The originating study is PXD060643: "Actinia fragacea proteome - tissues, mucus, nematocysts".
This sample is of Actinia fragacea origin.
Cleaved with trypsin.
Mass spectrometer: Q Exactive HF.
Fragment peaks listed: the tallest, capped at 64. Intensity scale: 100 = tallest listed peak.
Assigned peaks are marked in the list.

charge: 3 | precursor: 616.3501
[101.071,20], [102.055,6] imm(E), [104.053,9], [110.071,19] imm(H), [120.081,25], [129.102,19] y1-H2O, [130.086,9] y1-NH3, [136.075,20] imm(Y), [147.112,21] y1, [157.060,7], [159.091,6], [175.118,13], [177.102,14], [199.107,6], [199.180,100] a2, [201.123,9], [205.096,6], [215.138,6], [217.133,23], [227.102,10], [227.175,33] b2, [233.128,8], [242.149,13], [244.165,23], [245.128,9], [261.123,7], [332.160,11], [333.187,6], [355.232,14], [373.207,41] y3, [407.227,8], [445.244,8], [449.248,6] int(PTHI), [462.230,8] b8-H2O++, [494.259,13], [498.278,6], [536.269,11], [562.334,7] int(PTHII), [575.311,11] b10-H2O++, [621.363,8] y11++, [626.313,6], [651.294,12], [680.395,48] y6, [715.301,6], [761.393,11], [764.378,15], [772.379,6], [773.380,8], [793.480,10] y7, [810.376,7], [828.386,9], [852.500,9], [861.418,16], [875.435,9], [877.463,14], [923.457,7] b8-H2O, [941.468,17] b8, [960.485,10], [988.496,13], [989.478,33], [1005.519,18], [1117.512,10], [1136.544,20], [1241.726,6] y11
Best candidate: LLESYPTHIIPPLPEK, probability 90%
Mods: none
Formula: C88H139N19O24
Observed mass: 1846.028 Da
Residues whose order the peaks leave open: E3-Y5, P6-H8, P11-L13, P14-E15
Apparently also in the isolation window: LIQLLDEYPK [z=2] - 244.165 (y2); 355.232 (b3); 407.227 (y3); 536.269 (y4); 651.294 (y5); 764.378 (y6); 877.463 (y7); 1005.519 (y8)